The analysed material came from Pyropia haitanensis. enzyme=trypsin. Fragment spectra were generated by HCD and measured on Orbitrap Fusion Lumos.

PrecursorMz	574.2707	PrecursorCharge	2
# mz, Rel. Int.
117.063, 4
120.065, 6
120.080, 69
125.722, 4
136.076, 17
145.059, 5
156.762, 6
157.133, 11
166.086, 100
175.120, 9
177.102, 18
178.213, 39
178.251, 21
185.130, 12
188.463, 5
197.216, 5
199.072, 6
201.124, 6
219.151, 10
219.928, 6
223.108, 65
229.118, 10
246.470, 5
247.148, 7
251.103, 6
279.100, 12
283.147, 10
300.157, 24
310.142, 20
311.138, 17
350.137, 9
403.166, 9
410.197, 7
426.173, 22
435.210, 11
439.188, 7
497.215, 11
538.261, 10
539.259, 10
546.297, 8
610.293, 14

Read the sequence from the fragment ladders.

At charge 2+, a precursor m/z of 574.2707 gives a neutral mass of 1146.527 Da.

The y ladder begins at 19.018 (water plus a proton) and is read from the C-terminus:
y1 166.086: +147.068 = F
y2 223.108: +57.022 = G
y3 310.142: +87.034 = S
y4 439.188: +129.046 = E
y5 538.261: +99.073 = V
Remaining mass between the last y ion and MH+: 609.27 = a gap that this step does not resolve

Here is the b series, read from the N-terminus and starting from a proton (1.007):
b2 185.130: +184.123 = perhaps A + L/I (order unknown)
b3 300.157: +115.027 = D
b5 610.293: +310.136 = perhaps F + Y (order unknown)

Putting the steps together: <gap 184.123>D<gap 310.136>VESGF. This is not a full sequence.

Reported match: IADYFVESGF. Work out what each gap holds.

184.123 Da is IA, whose residues add up to 184.121.
310.136 Da is YF, whose residues add up to 310.132.
Peptide mass: 1146.523 Da (calculated).

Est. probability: 99%
Fragment ions:
166.086	y1
120.080	imm F
223.108	y2
300.157	b3
310.142	y3
311.138	int YF
136.076	imm Y
610.293	b5
279.100	int DY
185.130	b2
157.133	a2
538.261	y5
219.151	int FV-28
229.118	int VE
283.147	int YF-28
350.137	int ADY
439.188	y4
247.148	int FV
251.103	int DY-28
201.124	int VE-28